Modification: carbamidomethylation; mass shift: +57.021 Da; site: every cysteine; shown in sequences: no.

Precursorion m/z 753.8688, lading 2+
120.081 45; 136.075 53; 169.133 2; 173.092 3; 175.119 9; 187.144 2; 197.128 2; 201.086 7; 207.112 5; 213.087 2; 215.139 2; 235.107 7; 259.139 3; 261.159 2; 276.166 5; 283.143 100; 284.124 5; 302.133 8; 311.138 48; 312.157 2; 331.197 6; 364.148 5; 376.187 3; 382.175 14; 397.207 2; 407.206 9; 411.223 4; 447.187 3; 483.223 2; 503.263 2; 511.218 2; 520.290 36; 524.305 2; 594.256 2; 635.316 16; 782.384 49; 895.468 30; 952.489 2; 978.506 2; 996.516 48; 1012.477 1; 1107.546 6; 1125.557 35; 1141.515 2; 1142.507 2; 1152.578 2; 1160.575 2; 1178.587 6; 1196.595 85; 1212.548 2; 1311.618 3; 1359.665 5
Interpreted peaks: 120.08 -> Imm-F, 136.08 -> Imm-Y, 173.09 -> internal-AE-CO, 175.12 -> y1, 187.14 -> internal-TL-CO, 197.13 -> internal-TL-H2O, 201.09 -> internal-AE, 207.11 -> internal-YA-CO, 215.14 -> internal-TL, 235.11 -> internal-YA, 259.14 -> y2-NH3, 261.16 -> internal-LF, 276.17 -> y2, 283.14 -> a2, 284.12 -> internal-AET-H2O, 302.13 -> internal-AET, 311.14 -> b2, 364.15 -> internal-YAE, 376.19 -> internal-LFD, 382.18 -> b3, 407.21 -> y3, 483.22 -> a4, 503.26 -> y4-NH3, 511.22 -> b4, 520.29 -> y4, 594.26 -> b5-H2O, 635.32 -> y5, 782.38 -> y6, 895.47 -> y7, 978.51 -> y8-H2O, 996.52 -> y8, 1107.55 -> y9-H2O, 1125.56 -> y9, 1178.59 -> y10-H2O, 1196.60 -> y10, 1359.67 -> y11
Rank 1: FYAETLFDLMTR
How sure: 99%
Modifications: none | Elemental formula: C70H103N15O20S | Precursor error: +0.4 ppm | Explained intensity: 95% | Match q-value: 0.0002 | Measured neutral mass: 1505.723 Da | Stretches of unproven order: none

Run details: The sample: organism: microbial mat metagenome (Epsilon- and Gammaproteobacteria); material: filamentous microbial biofilm; setting: shallow-water marine gas vent, about 3 m depth; extract: total protein, Laemmli buffer and urea, in-gel trypsin digest; method: label-free nanoLC-MS/MS, C18, Q Exactive HF, data-dependent acquisition. The proteins had been digested by trypsin.